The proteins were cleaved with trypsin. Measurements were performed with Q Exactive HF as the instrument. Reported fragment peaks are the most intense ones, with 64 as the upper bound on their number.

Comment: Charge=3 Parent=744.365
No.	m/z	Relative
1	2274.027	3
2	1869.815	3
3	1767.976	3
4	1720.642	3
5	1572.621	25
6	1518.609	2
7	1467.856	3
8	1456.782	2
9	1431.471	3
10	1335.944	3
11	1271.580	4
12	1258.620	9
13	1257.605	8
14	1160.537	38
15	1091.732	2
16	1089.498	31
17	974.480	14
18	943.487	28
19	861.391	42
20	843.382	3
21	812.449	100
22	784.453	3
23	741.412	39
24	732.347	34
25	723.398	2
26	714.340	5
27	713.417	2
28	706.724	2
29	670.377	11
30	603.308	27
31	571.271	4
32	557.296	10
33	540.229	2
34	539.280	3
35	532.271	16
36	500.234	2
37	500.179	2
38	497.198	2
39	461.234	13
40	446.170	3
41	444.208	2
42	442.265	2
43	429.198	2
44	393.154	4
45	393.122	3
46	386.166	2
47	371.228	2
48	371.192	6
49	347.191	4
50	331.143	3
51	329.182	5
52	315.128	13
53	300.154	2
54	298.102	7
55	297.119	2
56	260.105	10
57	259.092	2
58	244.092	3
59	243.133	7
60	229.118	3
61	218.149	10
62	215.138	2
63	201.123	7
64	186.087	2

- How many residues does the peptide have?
  The peptide has 21 residues.

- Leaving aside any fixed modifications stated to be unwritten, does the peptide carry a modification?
  No modification to report.

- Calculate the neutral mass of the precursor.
  2230.073 Da [(m/z − 1.00728) × 3].

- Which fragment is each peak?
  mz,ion
186.09,int(AN)
201.12,y2-NH3
215.14,int(LE-CO)
218.15,y2
229.12,int(DL)
243.13,int(LE)
244.09,int(NE)
259.09,int(EE)
260.11,int(MQ)
300.15,int(ADL)
315.13,int(QAD)
329.18,y3-H2O
331.14,int(AMQ)
347.19,y3
371.19,int(ADLA)
371.23,b3
386.17,int(EAAN)
429.20,int(LEAD)
442.27,b4
444.21,y4-NH3
446.17,int(MQAD)
461.23,y4
532.27,y5
539.28,b5-H2O
557.30,b5
603.31,y6
670.38,b6
713.42,a7
714.34,y7-H2O
723.40,b7-H2O
732.35,y7
741.41,b7
784.45,a8
812.45,b8
843.38,y8-H2O
861.39,y8
943.49,b9
974.48,y9
1089.50,y10
1160.54,y11
1257.61,b12
1271.58,y12-NH3

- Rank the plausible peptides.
  KLEADLAAMQADLEEAANEAK (0.99)